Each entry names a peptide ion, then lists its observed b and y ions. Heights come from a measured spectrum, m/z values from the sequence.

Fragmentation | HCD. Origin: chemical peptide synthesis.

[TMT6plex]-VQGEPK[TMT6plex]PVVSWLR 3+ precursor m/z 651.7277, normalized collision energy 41
175.119	100	y1+
288.203	8	y2+
329.239	60	b1+
457.297	33	b2+
474.282	9	y3+
514.319	27	b3+
549.340	74	b6++
561.314	16	y4+
597.866	6	b7++
607.385	4	y8++
643.361	76	b4+
647.400	45	b8++
655.911	63	y9++
660.383	16	y5+
696.934	28	b9++
720.432	4	y10++
740.450	32	b10++
748.943	11	y11++
759.451	7	y6+
812.972	17	y12++
833.490	4	b11++
856.504	68	y7+
1097.672	2	b6+
1213.762	3	y8+
1293.793	3	b8+
1310.815	15	y9+
1496.879	5	y11+
1624.937	4	y12+

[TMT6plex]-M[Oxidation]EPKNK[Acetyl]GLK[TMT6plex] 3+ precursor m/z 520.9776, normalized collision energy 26
358.747	8	y4++
366.202	10	b4++
376.276	36	y1+
415.768	5	y5++
423.223	8	b5++
489.360	16	y2+
508.276	67	b6++
536.787	12	b7++
546.381	100	y3+
593.329	8	b8++
716.487	9	y4+
731.396	3	b4+
830.530	6	y5+
845.439	5	b5+

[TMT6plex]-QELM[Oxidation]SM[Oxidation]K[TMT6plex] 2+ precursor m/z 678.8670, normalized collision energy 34
358.229	83	b1+
376.276	40	y1+
487.271	100	b2+
523.311	18	y2+
600.355	62	b3+
610.343	35	y3+
747.391	21	b4+
757.379	10	y4+
834.423	7	b5+
870.463	13	y5+
981.458	6	b6+
999.505	17	y6+

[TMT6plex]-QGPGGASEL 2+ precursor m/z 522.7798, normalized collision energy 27
132.102	31	y1+
261.145	11	y2+
348.177	13	y3+
358.229	11	b1+
415.250	15	b2+
419.214	3	y4+
569.324	13	b4+
626.346	39	b5+
687.331	4	y8+
697.383	100	b6+
784.415	59	b7+
913.458	58	b8+

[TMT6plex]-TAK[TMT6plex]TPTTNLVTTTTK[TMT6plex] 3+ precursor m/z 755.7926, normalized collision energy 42
331.218	18	b1+
376.276	43	y1+
380.260	16	b3++
402.255	11	b2+
430.784	27	b4++
477.323	32	y2+
479.310	1	b5++
529.834	22	b6++
578.371	25	y3+
580.358	23	b7++
637.379	100	b8++
679.419	22	y4+
693.922	23	b9++
743.456	6	b10++
759.513	7	b3+
780.466	34	y5+
860.561	6	b4+
879.535	12	y6+
992.619	2	y7+
1058.661	1	b6+
1106.662	2	y8+
1273.752	3	b8+
1405.810	1	y11+

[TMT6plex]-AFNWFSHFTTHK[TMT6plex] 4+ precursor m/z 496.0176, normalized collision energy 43
257.171	31	y2++
301.207	60	b1+
307.695	7	y3++
333.857	2	y6+++
358.219	5	y4++
376.276	100	y1+
431.753	7	y5++
448.276	53	b2+
500.282	4	y6++
513.335	43	y2+
543.798	4	y7++
560.282	3	b7++
562.319	99	b3+
614.382	21	y3+
715.430	27	y4+
748.398	15	b4+
862.498	14	y5+
895.466	3	b5+
982.498	4	b6+

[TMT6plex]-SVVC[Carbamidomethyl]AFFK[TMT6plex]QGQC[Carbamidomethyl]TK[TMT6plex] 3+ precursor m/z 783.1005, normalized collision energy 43
317.202	100	b1+
376.276	41	y1+
416.271	85	b2+
477.323	21	y2+
515.339	48	b3+
637.354	23	y3+
675.370	41	b4+
699.404	6	b8++
746.407	34	b5+
763.434	3	b9++
765.413	5	y4+
822.434	28	y5+
855.974	2	b11++
893.475	22	b6+
950.493	11	y6+
1040.544	8	b7+

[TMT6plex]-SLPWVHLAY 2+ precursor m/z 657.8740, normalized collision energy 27
182.081	1	y1+
366.202	1	y3+
430.286	4	b2+
475.276	100	b6++
503.261	11	y4+
531.819	68	b7++
567.337	64	b8++
602.330	2	y5+
713.418	11	b4+
812.487	52	b5+
885.462	1	y7+
949.546	6	b6+

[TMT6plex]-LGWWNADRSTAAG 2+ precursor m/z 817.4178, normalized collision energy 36
147.076	6	y2+
218.114	3	y3+
343.254	89	b1+
400.276	53	b2+
562.294	100	y6+
586.355	56	b3+
614.825	31	b8++
658.341	8	b9++
677.321	8	y7+
708.865	17	b10++
744.383	22	b11++
748.358	14	y8+
772.434	33	b4+
779.902	11	b12++
862.401	22	y9+
886.477	25	b5+
957.514	11	b6+
1048.481	31	y10+
1072.541	31	b7+
1234.560	11	y11+
1291.581	36	y12+